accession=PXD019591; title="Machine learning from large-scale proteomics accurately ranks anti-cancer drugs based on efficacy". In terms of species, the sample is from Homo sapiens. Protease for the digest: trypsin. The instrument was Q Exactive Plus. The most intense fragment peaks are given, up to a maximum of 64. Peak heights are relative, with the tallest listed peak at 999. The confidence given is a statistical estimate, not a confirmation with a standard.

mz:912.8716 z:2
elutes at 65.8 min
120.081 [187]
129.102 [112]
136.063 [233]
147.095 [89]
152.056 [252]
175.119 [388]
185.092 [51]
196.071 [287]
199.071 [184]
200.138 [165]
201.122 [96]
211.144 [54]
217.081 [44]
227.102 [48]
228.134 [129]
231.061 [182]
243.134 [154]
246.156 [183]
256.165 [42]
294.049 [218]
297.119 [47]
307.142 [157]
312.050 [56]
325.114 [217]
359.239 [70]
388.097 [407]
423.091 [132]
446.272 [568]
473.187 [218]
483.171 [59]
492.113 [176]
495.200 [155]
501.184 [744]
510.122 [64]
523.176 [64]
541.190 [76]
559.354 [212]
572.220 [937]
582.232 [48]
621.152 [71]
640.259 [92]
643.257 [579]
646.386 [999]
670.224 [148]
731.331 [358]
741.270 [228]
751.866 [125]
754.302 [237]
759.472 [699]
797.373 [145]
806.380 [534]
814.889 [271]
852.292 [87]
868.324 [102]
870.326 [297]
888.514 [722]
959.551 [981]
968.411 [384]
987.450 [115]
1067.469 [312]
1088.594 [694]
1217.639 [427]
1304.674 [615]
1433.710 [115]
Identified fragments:
- y6, 646.386
- y9, 959.551
- y8, 888.514
- y7, 759.472
- y10, 1088.594
- y12, 1304.674
- y4, 446.272
- y11, 1217.639
- y1, 175.119
- b3-H3PO4, 294.049
- y5, 559.354
- int(ES-H2O), 199.071
- y2, 246.156
- int(EL), 243.134
- b4-H3PO4, 423.091
- y14-H3PO4++, 751.866
- y13, 1433.710
- int(LS), 201.122
- y3, 359.239
- b5-H3PO4, 510.122
- int(ES), 217.081
Candidate sequences:
1. S[Phospho]GS[Phospho]ESEEAELSLSLAR | 99%
Modified residues: phosphorylation on S1 and phosphorylation on S3; Bonds covered: 13 of 15; Protein match: LysM and putative peptidoglycan-binding domain-containing protein 2 (LYSMD2, Q8IV50); Organism: Homo sapiens; Observed mass: 1823.729 Da; Order taken from the database: S1-S3